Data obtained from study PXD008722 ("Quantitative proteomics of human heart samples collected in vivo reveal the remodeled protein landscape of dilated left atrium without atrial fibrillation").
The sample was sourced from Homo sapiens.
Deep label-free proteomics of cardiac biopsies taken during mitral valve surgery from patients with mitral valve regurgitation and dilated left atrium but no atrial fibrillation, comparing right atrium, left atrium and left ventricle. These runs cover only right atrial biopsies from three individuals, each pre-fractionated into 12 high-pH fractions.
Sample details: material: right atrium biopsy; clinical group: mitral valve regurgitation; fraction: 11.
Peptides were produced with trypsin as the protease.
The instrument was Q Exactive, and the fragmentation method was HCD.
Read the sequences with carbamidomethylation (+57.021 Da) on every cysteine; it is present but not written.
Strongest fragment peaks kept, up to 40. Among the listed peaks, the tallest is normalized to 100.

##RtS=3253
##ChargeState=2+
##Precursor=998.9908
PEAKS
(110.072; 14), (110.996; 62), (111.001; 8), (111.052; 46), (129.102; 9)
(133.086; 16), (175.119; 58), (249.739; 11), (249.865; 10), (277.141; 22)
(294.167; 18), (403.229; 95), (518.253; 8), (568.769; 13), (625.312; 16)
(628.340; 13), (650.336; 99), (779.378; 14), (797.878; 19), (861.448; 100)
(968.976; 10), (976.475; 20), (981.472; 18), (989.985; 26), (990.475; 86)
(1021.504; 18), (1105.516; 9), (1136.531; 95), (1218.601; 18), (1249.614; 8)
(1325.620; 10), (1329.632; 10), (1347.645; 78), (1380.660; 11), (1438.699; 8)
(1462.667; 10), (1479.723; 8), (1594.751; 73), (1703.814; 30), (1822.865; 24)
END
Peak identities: 175.12 y1 +R | 403.23 y3 +VE | 518.25 y4 +D | 861.45 y7 +LMV | 976.48 y8 +D | 1105.52 y9 +E | 1218.60 y10 +I | 1347.65 y11 +E | 1462.67 y12 +N(+0.98) | 1703.81 y14 +LQ | 294.17 b2 +HR | 650.34 b5 +LQN(+0.98) | 779.38 b6 +E | 1021.50 b8 +IE | 1136.53 b9 +D | 568.77 b9²⁺ | 1249.61 b10 +L | 625.31 b10²⁺ | 1380.66 b11 +M | 1479.72 b12 +V | 1594.75 b13 +D | 797.88 b13²⁺ | 1822.87 b15 +VE | 1329.63 y11-H2O | 277.14 b2-NH3 | 989.99 p-H2O²⁺ | 990.48 p-NH3²⁺ | 110.07 imm(H)
Candidate sequences:
#1 HRLQN(+0.98)EIEDLMVDVER (99%)
Precursor error: -0.7 ppm; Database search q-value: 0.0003